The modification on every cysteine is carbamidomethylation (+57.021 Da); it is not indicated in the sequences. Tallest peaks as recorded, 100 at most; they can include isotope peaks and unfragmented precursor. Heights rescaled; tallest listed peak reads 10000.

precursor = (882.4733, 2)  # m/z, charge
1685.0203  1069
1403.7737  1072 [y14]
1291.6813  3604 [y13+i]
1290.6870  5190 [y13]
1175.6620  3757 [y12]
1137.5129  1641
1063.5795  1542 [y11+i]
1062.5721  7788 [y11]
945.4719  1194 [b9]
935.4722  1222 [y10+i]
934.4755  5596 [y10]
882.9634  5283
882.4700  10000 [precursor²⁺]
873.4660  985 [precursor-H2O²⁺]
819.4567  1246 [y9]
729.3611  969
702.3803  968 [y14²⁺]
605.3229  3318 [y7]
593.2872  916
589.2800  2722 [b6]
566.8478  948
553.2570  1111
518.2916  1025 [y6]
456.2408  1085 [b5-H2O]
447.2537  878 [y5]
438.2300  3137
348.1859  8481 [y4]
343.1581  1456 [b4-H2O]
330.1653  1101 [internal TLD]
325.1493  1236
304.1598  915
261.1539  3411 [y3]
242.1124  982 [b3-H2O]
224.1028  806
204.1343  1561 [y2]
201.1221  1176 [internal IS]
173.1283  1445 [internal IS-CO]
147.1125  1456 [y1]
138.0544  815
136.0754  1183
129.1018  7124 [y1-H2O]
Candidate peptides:
1) ASTTLDIKDTISAVSGGK (very high, 99%)
Elemental formula: C74H130N20O29
Calculated monoisotopic mass: 1762.9313 Da
Precursor error: +0.4 ppm
Matched intensity: 80%
Cleavages seen: 13 of 17
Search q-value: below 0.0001

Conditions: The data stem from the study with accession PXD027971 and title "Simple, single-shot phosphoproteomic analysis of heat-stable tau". The study's record names Macaca mulatta and Rattus norvegicus. Conditions of this sample: material: dorsolateral prefrontal cortex; time: 15.5 years of age; age group: young; extract: heat-stable fraction, total lysate (unenriched). The sample was digested using trypsin. MS instrument: Q Exactive.